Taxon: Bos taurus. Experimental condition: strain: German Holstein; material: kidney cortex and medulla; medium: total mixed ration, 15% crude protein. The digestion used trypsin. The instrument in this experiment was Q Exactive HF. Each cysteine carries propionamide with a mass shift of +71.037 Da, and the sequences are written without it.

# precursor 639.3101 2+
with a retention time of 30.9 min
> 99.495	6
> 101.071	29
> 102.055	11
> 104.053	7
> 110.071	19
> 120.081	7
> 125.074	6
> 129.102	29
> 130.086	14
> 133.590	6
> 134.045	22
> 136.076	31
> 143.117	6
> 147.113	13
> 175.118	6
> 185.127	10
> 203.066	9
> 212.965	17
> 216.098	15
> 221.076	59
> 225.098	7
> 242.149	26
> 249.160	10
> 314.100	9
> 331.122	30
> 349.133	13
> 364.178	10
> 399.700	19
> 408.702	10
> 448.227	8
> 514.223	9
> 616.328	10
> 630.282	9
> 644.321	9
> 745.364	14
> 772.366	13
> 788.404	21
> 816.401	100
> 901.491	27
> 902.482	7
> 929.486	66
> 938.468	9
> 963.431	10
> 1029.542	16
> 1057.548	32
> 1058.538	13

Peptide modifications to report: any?
No modifications to list.

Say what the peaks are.
ion	m/z
y1 +D	134.045
y2 +S	221.076
y3 +Q	349.133
b5	644.321
b6 +T	745.364
b7 +A	816.401
b7++	408.702
b8 +L	929.486
b9 +Q	1057.548
y2-H2O	203.066
y3-H2O	331.122
b6-H2O++	364.178
b7-H2O++	399.700
a7	788.404
a8	901.491
a9	1029.542
int AL	185.127
int QS	216.098
int LQ	242.149
imm. Q	101.071
imm. E	102.055
imm. M	104.053

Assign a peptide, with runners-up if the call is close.
IRENMTALQSD, confident

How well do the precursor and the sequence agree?
Error in ppm: -2.0 (calculated m/z 639.3114).

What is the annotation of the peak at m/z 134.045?
m/z 134.045 is due to y1, that is, the last residue (D), charge 1+.

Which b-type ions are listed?
b5, b6, b7, b8 and b9.